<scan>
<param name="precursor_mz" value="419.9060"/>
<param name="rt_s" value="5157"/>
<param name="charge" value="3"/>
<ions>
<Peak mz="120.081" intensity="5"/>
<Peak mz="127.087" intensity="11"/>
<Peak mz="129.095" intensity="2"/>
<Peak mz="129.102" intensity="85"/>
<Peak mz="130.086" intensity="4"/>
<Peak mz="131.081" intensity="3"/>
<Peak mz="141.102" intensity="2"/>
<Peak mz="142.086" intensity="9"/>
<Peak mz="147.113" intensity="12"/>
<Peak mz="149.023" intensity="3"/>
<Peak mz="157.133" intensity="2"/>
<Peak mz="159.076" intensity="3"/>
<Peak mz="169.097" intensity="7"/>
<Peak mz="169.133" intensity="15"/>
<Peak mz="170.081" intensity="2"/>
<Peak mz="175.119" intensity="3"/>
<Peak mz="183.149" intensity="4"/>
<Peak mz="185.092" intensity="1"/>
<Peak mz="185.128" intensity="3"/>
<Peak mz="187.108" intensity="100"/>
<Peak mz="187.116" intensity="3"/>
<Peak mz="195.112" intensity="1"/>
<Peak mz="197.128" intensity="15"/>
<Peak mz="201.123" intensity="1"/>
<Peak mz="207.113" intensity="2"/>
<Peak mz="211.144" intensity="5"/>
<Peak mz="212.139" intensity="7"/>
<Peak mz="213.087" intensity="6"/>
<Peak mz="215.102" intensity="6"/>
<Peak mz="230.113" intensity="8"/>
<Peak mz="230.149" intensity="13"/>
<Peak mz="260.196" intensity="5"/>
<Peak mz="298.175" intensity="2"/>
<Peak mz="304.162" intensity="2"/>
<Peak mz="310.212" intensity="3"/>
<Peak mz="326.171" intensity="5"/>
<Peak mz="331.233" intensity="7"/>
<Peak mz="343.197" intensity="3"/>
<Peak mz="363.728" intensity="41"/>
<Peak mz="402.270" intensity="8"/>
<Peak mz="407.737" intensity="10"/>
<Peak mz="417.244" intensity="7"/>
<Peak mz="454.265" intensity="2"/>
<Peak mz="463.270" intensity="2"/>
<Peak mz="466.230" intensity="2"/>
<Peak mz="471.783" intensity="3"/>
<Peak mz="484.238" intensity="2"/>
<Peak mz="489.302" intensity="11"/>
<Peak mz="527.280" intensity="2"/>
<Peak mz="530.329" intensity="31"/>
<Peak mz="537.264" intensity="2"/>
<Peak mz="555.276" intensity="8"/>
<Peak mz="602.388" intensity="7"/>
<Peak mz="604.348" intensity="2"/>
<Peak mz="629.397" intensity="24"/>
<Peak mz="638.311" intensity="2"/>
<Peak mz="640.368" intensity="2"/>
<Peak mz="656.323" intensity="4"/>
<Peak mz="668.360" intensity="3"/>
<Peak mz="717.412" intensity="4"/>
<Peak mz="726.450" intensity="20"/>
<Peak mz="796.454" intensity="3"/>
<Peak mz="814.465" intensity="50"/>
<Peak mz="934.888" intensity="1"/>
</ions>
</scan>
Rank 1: DVTKPDLSAALK
Estimated probability: 99%
Molecular formula: C55H96N14O19
Theoretical neutral mass: 1256.6976 Da
Precursor error: -1.1 ppm
Intensity explained: 56%
Bonds covered: 10 of 11
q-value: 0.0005
Organism: Homo sapiens
Observed mass: 1256.696 Da
Stretches of unproven order: D1-V2
Fragment assignments:
187.108 → a2
129.102 → y1-H2O
814.465 → y8
147.113 → y1
489.302 → y5
407.737 → y8++
402.270 → y4
230.113 → internal-SAA
555.276 → internal-PDLSAA
602.388 → y6
331.233 → y3
215.102 → b2
260.196 → y2
326.171 → internal-PDL
656.323 → b6
717.412 → y7
130.086 → y1-NH3
471.783 → y9++
343.197 → internal-LSAA
796.454 → y8-H2O
454.265 → internal-KPDL
484.238 → internal-PDLSA
463.270 → y9-NH3++
638.311 → b6-H2O

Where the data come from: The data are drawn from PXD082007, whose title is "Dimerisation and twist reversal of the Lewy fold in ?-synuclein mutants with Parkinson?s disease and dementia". Organism(s): Homo sapiens. The sample: material: brain; extract: sarkosyl-insoluble fraction; clinical group: Parkinson's disease; method: label-free LC-MS/MS, Q Exactive Plus. Digest: trypsin. Peptides were fragmented with HCD.